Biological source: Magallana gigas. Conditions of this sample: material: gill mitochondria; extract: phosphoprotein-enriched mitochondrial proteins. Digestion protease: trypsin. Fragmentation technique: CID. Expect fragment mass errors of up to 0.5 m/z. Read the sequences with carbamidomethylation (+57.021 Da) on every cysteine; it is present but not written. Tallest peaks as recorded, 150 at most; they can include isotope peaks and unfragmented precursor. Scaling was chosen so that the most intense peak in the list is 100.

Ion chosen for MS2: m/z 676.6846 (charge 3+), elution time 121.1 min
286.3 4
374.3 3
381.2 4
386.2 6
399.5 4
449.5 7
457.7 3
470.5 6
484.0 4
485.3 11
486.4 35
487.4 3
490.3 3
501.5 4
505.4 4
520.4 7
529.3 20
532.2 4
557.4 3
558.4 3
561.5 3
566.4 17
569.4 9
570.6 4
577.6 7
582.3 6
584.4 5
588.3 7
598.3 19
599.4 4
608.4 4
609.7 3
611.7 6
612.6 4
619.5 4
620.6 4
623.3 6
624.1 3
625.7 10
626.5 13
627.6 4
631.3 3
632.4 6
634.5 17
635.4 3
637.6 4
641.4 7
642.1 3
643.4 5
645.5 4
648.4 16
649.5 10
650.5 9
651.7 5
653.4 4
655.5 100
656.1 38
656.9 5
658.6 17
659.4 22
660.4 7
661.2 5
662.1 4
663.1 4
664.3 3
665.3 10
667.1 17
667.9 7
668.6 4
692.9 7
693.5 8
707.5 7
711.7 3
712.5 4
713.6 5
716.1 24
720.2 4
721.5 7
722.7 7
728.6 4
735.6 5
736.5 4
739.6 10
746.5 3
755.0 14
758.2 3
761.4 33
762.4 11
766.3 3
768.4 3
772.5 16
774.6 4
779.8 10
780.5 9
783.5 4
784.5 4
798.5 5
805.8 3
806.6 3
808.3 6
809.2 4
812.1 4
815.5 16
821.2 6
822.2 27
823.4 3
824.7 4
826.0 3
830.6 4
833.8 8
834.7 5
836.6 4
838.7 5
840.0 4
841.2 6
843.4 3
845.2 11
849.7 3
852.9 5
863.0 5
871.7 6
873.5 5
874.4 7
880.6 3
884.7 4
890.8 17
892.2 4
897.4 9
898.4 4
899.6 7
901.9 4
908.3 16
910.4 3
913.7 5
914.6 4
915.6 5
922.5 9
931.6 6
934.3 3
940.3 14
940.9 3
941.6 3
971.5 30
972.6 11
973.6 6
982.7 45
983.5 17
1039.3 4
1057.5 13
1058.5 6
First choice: AITIANQANCPLYIVHVM - confident, 99%
Modifications: only the fixed ones | Calculated monoisotopic mass: 2027.0332 Da | Explained intensity: 32% | Cleavages seen: 14 of 17 | Residues whose order the peaks leave open: A1-I2, T3-I4, Q7-A8
Fragment ions: y3 (386.2) | y4 (485.3) | y8²⁺ (486.4) | b10²⁺ (529.3) | y9²⁺ or b6-H2O (566.4) | b6 (584.4) | y5 (598.3) | y5 iso1 (599.4) | b12²⁺ (634.5) | b13²⁺ (716.1) | y6 (761.4) | y6 iso1 (762.4) | b14²⁺ (772.5) | y13²⁺ (779.8) | b8 (783.5) | y14²⁺ (815.5) | b15²⁺ (822.2) | y7 (874.4) | b16²⁺ (890.8) | b9 (897.4) | b9 iso1 (898.4) | y16²⁺ (922.5) | b17²⁺ (940.3) | y8 (971.5) | y8 iso1 (972.6) | b10 (1057.5) | b10 iso1 (1058.5)